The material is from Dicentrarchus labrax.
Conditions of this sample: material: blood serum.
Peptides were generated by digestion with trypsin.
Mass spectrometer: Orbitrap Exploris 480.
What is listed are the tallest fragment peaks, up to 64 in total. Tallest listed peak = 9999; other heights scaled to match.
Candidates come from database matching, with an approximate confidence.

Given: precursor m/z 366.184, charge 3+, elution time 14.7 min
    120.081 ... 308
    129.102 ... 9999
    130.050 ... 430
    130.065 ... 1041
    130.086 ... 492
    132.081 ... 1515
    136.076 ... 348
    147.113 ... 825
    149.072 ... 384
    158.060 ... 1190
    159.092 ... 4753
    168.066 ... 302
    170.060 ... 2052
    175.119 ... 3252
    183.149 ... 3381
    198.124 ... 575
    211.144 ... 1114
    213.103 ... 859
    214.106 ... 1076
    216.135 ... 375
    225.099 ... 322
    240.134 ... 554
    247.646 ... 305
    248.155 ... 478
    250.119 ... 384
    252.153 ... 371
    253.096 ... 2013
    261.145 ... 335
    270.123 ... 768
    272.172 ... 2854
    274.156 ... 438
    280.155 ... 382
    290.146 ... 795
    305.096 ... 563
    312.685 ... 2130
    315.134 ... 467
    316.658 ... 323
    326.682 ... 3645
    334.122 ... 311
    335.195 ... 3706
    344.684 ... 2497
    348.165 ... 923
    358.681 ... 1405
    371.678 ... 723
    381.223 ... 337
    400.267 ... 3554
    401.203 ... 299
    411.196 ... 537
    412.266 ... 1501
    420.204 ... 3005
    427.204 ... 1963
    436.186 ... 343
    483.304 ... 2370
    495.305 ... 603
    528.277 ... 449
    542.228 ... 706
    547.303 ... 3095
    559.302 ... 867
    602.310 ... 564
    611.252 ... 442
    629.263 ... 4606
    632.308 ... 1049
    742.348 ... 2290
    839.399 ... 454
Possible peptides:
1. (ac)-SKPLSDHDR - 95%
2. SK(ac)PLSDHDR - 5%
Modified residues: acetylation on the N-terminus | Formula: C45H73N15O17 | Theoretical neutral mass: 1095.5309 Da | Matched intensity: 24% | Backbone bonds with an ion: 8 of 8 | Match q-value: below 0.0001 | Precursor neutral mass: 1095.530 Da
Annotation for the leading candidate:
    120.081 ... 308 ?
    129.102 ... 9999 ?
    130.050 ... 430 b1
    130.065 ... 1041 ?
    130.086 ... 492 ?
    132.081 ... 1515 ?
    136.076 ... 348 ?
    147.113 ... 825 ?
    149.072 ... 384 ?
    158.060 ... 1190 ?
    159.092 ... 4753 ?
    168.066 ... 302 ?
    170.060 ... 2052 ?
    175.119 ... 3252 y1
    183.149 ... 3381 ?
    198.124 ... 575 ?
    211.144 ... 1114 ?
    213.103 ... 859 ?
    214.106 ... 1076 y3(2+)
    216.135 ... 375 ?
    225.099 ... 322 ?
    240.134 ... 554 b2-18
    247.646 ... 305 ?
    248.155 ... 478 ?
    250.119 ... 384 ?
    252.153 ... 371 ?
    253.096 ... 2013 ?
    261.145 ... 335 ?
    270.123 ... 768 ?
    272.172 ... 2854 ?
    274.156 ... 438 ?
    280.155 ... 382 ?
    290.146 ... 795 y2
    305.096 ... 563 ?
    312.685 ... 2130 ?
    315.134 ... 467 y5(2+)
    316.658 ... 323 ?
    326.682 ... 3645 ?
    334.122 ... 311 ?
    335.195 ... 3706 ?
    344.684 ... 2497 ?
    348.165 ... 923 ?
    358.681 ... 1405 ?
    371.678 ... 723 y6(2+)
    381.223 ... 337 ?
    400.267 ... 3554 ?
    401.203 ... 299 ?
    411.196 ... 537 y7-18(2+)
    412.266 ... 1501 ?
    420.204 ... 3005 y7(2+)
    427.204 ... 1963 y3
    436.186 ... 343 ?
    483.304 ... 2370 ?
    495.305 ... 603 ?
    528.277 ... 449 ?
    542.228 ... 706 y4
    547.303 ... 3095 ?
    559.302 ... 867 ?
    602.310 ... 564 ?
    611.252 ... 442 y5-18
    629.263 ... 4606 y5
    632.308 ... 1049 ?
    742.348 ... 2290 y6
    839.399 ... 454 y7